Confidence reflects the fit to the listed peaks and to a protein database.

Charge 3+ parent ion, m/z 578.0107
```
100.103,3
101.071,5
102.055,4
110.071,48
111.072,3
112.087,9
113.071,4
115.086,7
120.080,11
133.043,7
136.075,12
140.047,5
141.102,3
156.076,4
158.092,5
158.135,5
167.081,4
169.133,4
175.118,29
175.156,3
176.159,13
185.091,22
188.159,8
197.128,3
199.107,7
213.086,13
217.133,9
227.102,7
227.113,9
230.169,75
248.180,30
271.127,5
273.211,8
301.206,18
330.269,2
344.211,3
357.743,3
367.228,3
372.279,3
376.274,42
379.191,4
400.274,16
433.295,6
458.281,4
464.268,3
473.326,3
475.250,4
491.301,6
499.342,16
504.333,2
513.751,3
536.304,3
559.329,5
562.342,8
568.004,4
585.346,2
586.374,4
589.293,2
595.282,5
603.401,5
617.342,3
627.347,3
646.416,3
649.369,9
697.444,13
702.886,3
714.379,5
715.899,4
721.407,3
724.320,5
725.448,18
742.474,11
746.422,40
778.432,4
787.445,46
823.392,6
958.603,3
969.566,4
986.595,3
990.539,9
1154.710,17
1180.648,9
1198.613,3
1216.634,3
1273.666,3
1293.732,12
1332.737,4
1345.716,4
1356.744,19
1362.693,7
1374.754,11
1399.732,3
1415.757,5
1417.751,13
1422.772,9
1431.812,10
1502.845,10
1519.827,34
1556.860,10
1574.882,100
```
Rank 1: (+229.16)-AVVSRPFPSADK(+229.16)
Confidence: very strong, 99%
PTMs: a TMT 6/10/11-plex tag on the N-terminus and a TMT 6/10/11-plex tag on K12
Molecular formula: C73[13C]8H132N18[15N]2O21
Calculated monoisotopic mass: 1731.0085 Da
Precursor error: +1.0 ppm
Explained intensity: 34%
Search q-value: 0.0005
From protein: DOMON domain-containing protein (NEMVEDRAFT_v1g239559, A7RNC4)
Residues: 136-147
Protein's organism: Nematostella vectensis
Observed mass: 1731.010 Da
Stretches of unproven order: P6-F7
Fragment annotation:
m/z 230.17: intact tag
m/z 376.27: y1+
m/z 746.42: y5+
m/z 1356.74: b11+
m/z 725.45: b5-NH3+
m/z 301.21: b1+
m/z 499.34: b3+
m/z 400.27: b2+
m/z 120.08: immonium F
m/z 742.47: b5+
m/z 1431.81: y11+
m/z 990.54: y7+
m/z 649.37: y4+
m/z 112.09: immonium R-NH3
m/z 562.34: y3+
m/z 273.21: a1+
m/z 491.30: y2+
m/z 969.57: b7-NH3+
m/z 586.37: b4+
m/z 1332.74: y10+
m/z 986.60: b7+
m/z 958.60: a7+
m/z 372.28: a2+
m/z 617.34: y9++

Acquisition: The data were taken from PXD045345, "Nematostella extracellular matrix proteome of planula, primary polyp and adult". The material is from Nematostella vectensis. Conditions of this sample: material: decellularized mesoglea (extracellular matrix). Cleaved with trypsin. Acquisition was done on Q Exactive.